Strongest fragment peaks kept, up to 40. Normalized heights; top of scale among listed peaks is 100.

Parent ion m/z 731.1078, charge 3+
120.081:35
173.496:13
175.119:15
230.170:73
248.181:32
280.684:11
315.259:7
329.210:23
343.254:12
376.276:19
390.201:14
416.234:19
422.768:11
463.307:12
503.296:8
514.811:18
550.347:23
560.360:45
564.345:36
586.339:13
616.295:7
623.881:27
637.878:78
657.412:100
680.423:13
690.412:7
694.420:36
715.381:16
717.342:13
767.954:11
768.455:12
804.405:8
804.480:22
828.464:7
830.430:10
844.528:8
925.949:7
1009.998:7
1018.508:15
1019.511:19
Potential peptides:
1. (+229.16)-ADAK(+229.16)PSVFIFPPSK(+229.16) (confident, 99%)
Mods: a TMT 6/10/11-plex tag on the N-terminus, a TMT 6/10/11-plex tag on K4 and a TMT 6/10/11-plex tag on K14
Precursor error: -0.2 ppm
Matched intensity: 66%
Backbone bonds with an ion: 10 of 13
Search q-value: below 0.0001
Precursor neutral mass: 2190.302 Da
Order not fixed by the main ion series: A1-D2, A3-K4, P5-S6
Fragment ions: 120.08 (immonium F), 230.17 (whole tag), 280.68 (y3²⁺), 329.21 (y4²⁺), 376.28 (y1), 416.23 (b2), 422.77 (b4²⁺), 463.31 (y2), 514.81 (b6²⁺), 560.36 (y3), 564.35 (b7²⁺), 637.88 (b8²⁺), 657.41 (y4), 694.42 (b9²⁺), 767.95 (b10²⁺), 768.46 (b10²⁺ iso1), 804.48 (y5), 844.53 (b4)

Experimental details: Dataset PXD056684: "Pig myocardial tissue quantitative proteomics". Species: Sus scrofa domesticus. enzyme=trypsin. Setup: Orbitrap Fusion, HCD.